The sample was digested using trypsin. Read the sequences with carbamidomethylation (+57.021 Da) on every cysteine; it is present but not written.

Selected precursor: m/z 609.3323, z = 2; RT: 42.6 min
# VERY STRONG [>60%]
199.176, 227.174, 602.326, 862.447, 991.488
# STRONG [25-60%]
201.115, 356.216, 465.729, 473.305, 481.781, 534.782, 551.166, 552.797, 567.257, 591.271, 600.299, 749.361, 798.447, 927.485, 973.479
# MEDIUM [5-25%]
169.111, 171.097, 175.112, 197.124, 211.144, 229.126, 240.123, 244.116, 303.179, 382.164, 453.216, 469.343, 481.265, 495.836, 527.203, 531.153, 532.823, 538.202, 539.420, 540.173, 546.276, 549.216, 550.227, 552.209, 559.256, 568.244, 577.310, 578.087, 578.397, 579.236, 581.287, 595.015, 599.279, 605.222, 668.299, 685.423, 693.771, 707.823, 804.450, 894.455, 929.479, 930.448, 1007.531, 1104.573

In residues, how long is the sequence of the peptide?
Its length is 10 residues.

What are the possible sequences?
LLELM(ox)EGIQR, high, 99%

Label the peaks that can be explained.
- b2, 227.174
- y2, 303.179
- b3, 356.216
- y5, 602.326
- y6, 749.361
- y7-CH4SO, 798.447
- y7, 862.447
- y8-CH4SO, 927.485
- y8-H2O, 973.479
- y8, 991.488
- y9, 1104.573

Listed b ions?
b2 and b3.

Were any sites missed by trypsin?
No.

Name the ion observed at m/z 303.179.
It is y2 at m/z 303.179: the last 2 residues (QR), charge 1+.